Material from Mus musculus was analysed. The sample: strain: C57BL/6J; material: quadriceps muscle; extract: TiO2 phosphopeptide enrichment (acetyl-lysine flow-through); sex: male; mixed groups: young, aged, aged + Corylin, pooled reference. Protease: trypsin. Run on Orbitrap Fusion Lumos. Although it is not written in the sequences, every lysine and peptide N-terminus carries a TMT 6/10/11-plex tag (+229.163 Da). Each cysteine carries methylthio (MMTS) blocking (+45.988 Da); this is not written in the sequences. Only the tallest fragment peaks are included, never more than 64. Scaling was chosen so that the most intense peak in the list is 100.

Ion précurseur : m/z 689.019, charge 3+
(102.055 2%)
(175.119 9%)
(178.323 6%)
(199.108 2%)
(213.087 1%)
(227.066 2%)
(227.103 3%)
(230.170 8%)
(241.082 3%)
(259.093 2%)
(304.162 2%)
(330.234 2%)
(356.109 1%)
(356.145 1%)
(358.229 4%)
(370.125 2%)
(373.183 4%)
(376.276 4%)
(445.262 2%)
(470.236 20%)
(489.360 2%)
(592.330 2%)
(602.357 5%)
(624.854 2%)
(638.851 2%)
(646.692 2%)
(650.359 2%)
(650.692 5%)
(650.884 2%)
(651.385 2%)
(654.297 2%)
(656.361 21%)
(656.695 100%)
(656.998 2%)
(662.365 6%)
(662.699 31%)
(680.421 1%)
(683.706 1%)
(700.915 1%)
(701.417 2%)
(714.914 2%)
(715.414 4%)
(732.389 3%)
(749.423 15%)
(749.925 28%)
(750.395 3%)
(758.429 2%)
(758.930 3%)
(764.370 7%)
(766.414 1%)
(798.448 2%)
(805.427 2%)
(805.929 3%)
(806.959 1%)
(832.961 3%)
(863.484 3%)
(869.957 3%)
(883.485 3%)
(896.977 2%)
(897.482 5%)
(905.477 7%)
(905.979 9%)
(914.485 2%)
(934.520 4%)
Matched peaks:
  175.119 y1 +R
  304.162 y2 +E
  358.229 b1 +Q
  445.262 b2 +S
  592.330 b3 +F
  750.395 b5 +AS
  863.484 b6 +L
  934.520 b7 +A
  602.357 b9^2 +LR
  650.884 b10^2 +P
  714.914 b11^2 +Q
  758.429 b12^2 +S
  806.959 b13^2 +P
  732.389 b5-H2O
  749.423 b12-H2O^2
  798.448 b13-NH3^2
  330.234 a1
  102.055 imm(E)
  230.170 cleaved tag
  651.385 b10^2 isotope
  758.930 b12^2 isotope
Proposed peptide: QSFASLALRPQSPCER
Confidence: high
Elemental formula: C85[13C]4H146N25[15N]O26S2
Monoisotopic mass: 2064.0448 Da
Intensity explained: 20%
From protein: Ankyrin 3, epithelial (Ank3, S4R2S8)
Position in protein: 1410-1425
Neutral mass: 2064.035 Da
Order not fixed by the main ion series: A4-S5, L8-R9